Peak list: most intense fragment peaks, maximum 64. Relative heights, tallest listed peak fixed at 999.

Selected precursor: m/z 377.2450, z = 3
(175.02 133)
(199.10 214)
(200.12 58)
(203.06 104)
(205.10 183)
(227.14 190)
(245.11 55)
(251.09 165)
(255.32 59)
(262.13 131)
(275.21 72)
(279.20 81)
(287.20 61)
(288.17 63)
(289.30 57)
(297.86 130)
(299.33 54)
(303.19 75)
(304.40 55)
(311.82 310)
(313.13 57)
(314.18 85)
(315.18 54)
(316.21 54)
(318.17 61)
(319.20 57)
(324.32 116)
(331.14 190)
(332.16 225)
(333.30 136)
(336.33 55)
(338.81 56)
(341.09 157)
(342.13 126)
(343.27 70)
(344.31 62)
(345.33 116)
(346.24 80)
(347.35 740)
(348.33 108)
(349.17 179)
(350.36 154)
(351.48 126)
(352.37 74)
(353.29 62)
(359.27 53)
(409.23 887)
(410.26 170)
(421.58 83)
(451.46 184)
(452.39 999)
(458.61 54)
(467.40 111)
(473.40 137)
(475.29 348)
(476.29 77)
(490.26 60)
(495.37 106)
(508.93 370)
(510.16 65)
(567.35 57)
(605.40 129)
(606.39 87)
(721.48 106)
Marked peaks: 175.02 (y1 +R), 409.23 (y3 +PH), 205.10 (y3++), 605.40 (y5 +PV), 452.39 (y8++ +GKL), 508.93 (y9++ +L), 227.14 (b2 +LL), 311.82 (b6++), 721.48 (b7 +V), 490.26 (y4-H2O), 199.10 (a2), 410.26 (y3 13C)
Proposed sequence: LLGKLPVPHR
Chance of being right: 50%
Runners-up: LIGKLPVPHR 50%

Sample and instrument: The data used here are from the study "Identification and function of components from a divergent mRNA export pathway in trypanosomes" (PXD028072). Taxonomy: Trypanosoma cruzi Dm28c. Recorded for this sample: strain: Dm28c; treatment: pull-down bait TcSub2. The protease used was trypsin. The peptides were measured on LTQ Orbitrap XL ETD. Expect fragment mass errors of up to 0.5 m/z.